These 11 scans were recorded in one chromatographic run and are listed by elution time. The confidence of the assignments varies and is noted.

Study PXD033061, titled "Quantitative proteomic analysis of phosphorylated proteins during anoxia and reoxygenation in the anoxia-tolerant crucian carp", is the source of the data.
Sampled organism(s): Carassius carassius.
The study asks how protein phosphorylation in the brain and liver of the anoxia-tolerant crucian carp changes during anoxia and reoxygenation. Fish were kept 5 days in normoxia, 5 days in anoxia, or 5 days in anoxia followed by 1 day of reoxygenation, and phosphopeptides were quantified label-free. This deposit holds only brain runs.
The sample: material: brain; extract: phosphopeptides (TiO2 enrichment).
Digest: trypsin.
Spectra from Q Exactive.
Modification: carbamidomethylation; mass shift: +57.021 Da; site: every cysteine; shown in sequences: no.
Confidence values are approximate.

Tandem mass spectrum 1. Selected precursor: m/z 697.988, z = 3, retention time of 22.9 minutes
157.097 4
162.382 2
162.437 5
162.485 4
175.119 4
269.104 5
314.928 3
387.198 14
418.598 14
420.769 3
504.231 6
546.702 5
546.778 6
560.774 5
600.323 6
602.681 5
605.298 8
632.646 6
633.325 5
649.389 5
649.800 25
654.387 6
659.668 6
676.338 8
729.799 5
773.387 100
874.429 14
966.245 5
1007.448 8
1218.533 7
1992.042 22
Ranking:
1. S[Phospho]PPREGSQGELTPANSQTR, medium, 70%
2. SPPREGS[Phospho]QGELTPANSQTR, very low, 20%
What each peak is (first sequence): 175.12 -> y1, 605.30 -> y5, 676.34 -> y6, 773.39 -> y7, 387.20 -> y7^2+, 874.43 -> y8, 1007.45 -> b10-H3PO4, 504.23 -> b10-H3PO4^2+, 560.77 -> b11-H3PO4^2+

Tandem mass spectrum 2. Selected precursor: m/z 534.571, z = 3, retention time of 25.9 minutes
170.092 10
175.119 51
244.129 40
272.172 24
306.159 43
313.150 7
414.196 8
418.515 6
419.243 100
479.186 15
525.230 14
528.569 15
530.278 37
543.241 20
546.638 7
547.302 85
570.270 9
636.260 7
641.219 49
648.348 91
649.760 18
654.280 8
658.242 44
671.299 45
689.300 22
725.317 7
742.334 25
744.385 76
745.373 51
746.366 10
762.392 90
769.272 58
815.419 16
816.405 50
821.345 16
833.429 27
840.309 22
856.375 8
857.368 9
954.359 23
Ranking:
1. KDS[Phospho]TEQANTQLMR, medium, 80%
2. KDST[Phospho]EQANTQLMR, very low, 20%
From protein: Band 4.1-like protein 1 isoform X1 (LOC113098306, A0A6P6PF78)
What each peak is (first sequence): 175.12 -> y1, 306.16 -> y2, 419.24 -> y3, 547.30 -> y4, 648.35 -> y5, 762.39 -> y6, 833.43 -> y7, 244.13 -> b2, 641.22 -> b5, 769.27 -> b6, 840.31 -> b7, 954.36 -> b8, 530.28 -> y4-NH3, 744.39 -> y6-H2O, 815.42 -> y7-H2O, 816.41 -> y7-NH3, 313.15 -> b3-H3PO4, 414.20 -> b4-H3PO4, 543.24 -> b5-H3PO4, 671.30 -> b6-H3PO4, 742.33 -> b7-H3PO4, 856.38 -> b8-H3PO4, 528.57 -> p-H2O^3+

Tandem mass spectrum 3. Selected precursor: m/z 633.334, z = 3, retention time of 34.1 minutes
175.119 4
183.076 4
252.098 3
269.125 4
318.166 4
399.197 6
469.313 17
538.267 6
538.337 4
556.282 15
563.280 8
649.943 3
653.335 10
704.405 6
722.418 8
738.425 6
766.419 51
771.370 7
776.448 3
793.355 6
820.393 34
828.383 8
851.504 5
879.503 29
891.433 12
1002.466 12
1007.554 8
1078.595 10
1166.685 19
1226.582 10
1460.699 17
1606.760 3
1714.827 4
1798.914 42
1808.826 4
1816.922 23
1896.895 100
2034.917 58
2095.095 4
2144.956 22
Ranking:
1. RAPGSSPLLQAPSS[Phospho]PPKK, fairly high, 85%
2. RAPGSSPLLQAPS[Phospho]SPPKK, very low, 10%
Stretches of unproven order: R1-S6, P12-S14, P15-K18
What each peak is (first sequence): 469.31 -> y4, 820.39 -> y7, 891.43 -> y8, 556.28 -> b6, 653.34 -> b7, 766.42 -> b8, 879.50 -> b9, 1007.55 -> b10, 1078.60 -> b11, 538.34 -> y5-H3PO4, 722.42 -> y7-H3PO4, 1002.47 -> y9-NH3, 538.27 -> b6-H2O, 318.17 -> b7-H2O^2+, 1606.76 -> b16-NH3, 738.43 -> a8, 851.50 -> a9

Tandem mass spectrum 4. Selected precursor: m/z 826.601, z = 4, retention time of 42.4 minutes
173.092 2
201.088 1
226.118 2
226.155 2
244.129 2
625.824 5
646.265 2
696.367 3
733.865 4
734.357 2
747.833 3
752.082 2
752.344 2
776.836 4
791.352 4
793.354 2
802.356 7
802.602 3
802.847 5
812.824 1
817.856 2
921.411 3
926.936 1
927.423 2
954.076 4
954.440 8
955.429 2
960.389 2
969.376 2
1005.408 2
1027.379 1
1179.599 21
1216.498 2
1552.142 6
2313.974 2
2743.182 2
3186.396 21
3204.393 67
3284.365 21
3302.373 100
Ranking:
1. AEDKSDEASGPEHTTS[Phospho]DSEAPKEESSFSLR, very low, 35%
2. AEDKSDEASGPEHT[Phospho]TSDSEAPKEESSFSLR, very low, 30%
3. AEDKSDEASGPEHTT[Phospho]SDSEAPKEESSFSLR, very low, 20%
From protein: LOW QUALITY PROTEIN: A-kinase anchor protein 12b (akap12b, A0A6P6RMI2)
What each peak is (first sequence): 696.37 -> y6, 954.44 -> y8, 1179.60 -> y10, 625.82 -> y11^2+, 733.87 -> y13^2+, 2313.97 -> y20, 954.08 -> y26^3+, 1552.14 -> y28^2+, 201.09 -> b2, 646.27 -> b6, 1216.50 -> b12, 1027.38 -> b19^2+, 926.94 -> y17-H3PO4^2+, 812.82 -> b16-H3PO4^2+, 173.09 -> a2

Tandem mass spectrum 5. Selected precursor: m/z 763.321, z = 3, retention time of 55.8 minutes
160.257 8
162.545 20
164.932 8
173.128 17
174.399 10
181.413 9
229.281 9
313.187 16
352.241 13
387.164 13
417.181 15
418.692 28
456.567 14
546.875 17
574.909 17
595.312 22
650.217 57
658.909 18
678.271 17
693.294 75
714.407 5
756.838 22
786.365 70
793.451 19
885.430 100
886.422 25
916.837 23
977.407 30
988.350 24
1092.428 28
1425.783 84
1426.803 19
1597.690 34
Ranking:
1. KQDGVEEVVNDSGAS[Phospho]PNAS[Phospho]PK, fairly high, 90%
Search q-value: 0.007 | From protein: Beta-adducin-like (LOC113048732, A0A6P6K2D1) | Stretches of unproven order: K1-E7, V9-S12, G13-S15, P16-K21
What each peak is: 693.29 -> y6, 988.35 -> y9, 786.37 -> b7, 885.43 -> b8, 313.19 -> y3-H3PO4, 595.31 -> y6-H3PO4, 417.18 -> y8-H3PO4^2+, 977.41 -> y10-H3PO4, 1092.43 -> y11-H3PO4

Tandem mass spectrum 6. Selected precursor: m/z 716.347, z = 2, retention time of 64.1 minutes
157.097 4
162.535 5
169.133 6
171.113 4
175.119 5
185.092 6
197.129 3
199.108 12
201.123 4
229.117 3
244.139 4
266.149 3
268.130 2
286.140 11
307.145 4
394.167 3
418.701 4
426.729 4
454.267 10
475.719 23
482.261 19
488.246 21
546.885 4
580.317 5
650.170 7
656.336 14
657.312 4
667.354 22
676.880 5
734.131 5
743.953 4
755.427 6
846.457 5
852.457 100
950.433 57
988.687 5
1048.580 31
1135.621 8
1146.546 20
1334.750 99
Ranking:
1. TPSPVPVVS[Phospho]PSER, high, 99%
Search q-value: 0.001 | From protein: Capping protein, Arp2/3 and myosin-I linker protein 2-like isoform X2 (LOC113061590, A0A6P6LS58) | Stretches of unproven order: T1-P2, P4-V5, P6-S9, P10-E12
What each peak is: 175.12 -> y1, 488.25 -> y4, 950.43 -> y8, 475.72 -> y8^2+, 1146.55 -> y10, 199.11 -> b2, 286.14 -> b3, 482.26 -> b5, 656.34 -> y6-H3PO4, 852.46 -> y8-H3PO4, 426.73 -> y8-H3PO4^2+, 1048.58 -> y10-H3PO4, 657.31 -> y12-NH3^2+, 268.13 -> b3-H2O, 171.11 -> a2, 454.27 -> a5, 667.35 -> p-H3PO4^2+, 157.10 -> internal PS-CO, 169.13 -> internal PV-CO, 185.09 -> internal PS, 197.13 -> internal PV

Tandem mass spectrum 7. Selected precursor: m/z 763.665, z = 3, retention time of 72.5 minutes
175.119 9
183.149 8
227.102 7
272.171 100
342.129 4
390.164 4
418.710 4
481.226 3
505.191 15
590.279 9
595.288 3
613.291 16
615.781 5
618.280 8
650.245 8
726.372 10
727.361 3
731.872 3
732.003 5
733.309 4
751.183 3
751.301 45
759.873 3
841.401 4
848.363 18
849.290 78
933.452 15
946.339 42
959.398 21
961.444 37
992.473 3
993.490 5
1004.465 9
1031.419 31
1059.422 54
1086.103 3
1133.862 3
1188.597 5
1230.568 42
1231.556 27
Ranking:
1. RSS[Phospho]AHDDPIPEYDLPEDPR, low, 50%
2. RS[Phospho]SAHDDPIPEYDLPEDPR, low, 45%
What each peak is (first sequence): 175.12 -> y1, 272.17 -> y2, 613.29 -> y5, 726.37 -> y6, 841.40 -> y7, 1004.47 -> y8, 1230.57 -> y10, 615.78 -> y10^2+, 849.29 -> b7, 946.34 -> b8, 1059.42 -> b9, 595.29 -> y5-H2O, 751.30 -> b7-H3PO4, 848.36 -> b8-H3PO4, 961.44 -> b9-H3PO4, 481.23 -> b9-H3PO4^2+, 227.10 -> internal PE, 342.13 -> internal PED, 390.16 -> internal PEY, 505.19 -> internal PEYD

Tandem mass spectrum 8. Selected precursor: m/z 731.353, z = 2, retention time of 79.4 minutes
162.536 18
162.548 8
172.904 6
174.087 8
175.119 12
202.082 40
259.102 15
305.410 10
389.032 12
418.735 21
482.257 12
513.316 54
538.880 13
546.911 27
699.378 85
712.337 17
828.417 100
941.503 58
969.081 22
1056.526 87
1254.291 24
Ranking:
1. NSGFDIEGEGPALR, high, 99%
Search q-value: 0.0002 | From protein: T-complex protein 1 subunit theta (LOC113095391, A0A6P6P7W7) | Stretches of unproven order: N1-S2, G8-E9, G10-L13
What each peak is: 175.12 -> y1, 513.32 -> y5, 699.38 -> y7, 828.42 -> y8, 941.50 -> y9, 1056.53 -> y10, 202.08 -> b2, 259.10 -> b3, 174.09 -> a2

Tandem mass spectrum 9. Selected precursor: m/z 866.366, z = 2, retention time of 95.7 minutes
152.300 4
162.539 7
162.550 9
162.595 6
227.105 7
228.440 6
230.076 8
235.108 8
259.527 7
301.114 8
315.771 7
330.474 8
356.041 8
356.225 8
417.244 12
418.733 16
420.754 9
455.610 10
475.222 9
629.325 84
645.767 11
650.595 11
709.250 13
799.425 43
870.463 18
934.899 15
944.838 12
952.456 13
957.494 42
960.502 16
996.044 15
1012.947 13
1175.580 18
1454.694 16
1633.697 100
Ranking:
1. S[Phospho]NSTSSMSAGLPDLER, low, 40%
2. SNSTS[Phospho]SMSAGLPDLER, very low, 20%
3. SNS[Phospho]TSSMSAGLPDLER, very low, 15%
4. SNST[Phospho]SSMSAGLPDLER, very low, 10%
What each peak is (first sequence): 417.24 -> y3, 629.33 -> y5, 799.43 -> y7, 870.46 -> y8, 957.49 -> y9, 1175.58 -> y11

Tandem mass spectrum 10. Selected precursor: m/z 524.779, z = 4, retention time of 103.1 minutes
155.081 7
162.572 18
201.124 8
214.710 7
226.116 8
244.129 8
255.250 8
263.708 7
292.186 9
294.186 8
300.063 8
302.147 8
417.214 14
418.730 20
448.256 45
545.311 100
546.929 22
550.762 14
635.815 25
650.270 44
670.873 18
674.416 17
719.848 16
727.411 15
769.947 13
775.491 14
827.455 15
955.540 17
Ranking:
1. DKS[Phospho]PERPPLLGPALPPGFK, fairly high, 90%
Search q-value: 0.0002 | From protein: GPALPP motifs-containing protein 1 (gpalpp1, A0A6P6QA80) | Stretches of unproven order: D1-K2, S3-L9, L10-G11, P12-L14, P16-G17, F18-K19
What each peak is: 294.19 -> y2, 448.26 -> y4, 545.31 -> y5, 244.13 -> b2, 550.76 -> b9^2+, 635.82 -> b11^2+, 226.12 -> b2-H2O, 670.87 -> b13-H3PO4^2+, 727.41 -> b14-H3PO4^2+, 155.08 -> internal GP

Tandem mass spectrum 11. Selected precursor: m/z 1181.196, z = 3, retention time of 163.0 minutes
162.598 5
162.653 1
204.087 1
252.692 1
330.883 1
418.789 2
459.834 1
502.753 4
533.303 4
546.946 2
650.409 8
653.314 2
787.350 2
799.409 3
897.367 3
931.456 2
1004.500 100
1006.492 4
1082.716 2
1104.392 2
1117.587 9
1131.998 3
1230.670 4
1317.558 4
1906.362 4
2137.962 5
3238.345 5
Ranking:
1. RTS[Phospho]ETLECFLSDEESFDGQLIPTSADSLASR, very low, 30%
2. RTSET[Phospho]LECFLSDEESFDGQLIPTSADSLASR, very low, 15%
3. RT[Phospho]SETLECFLSDEESFDGQLIPTSADSLASR, very low, 15%
What each peak is (first sequence): 533.30 -> y5, 1004.50 -> y10, 502.75 -> y10^2+, 1117.59 -> y11, 1230.67 -> y12, 2137.96 -> y20, 897.37 -> b7, 1317.56 -> b10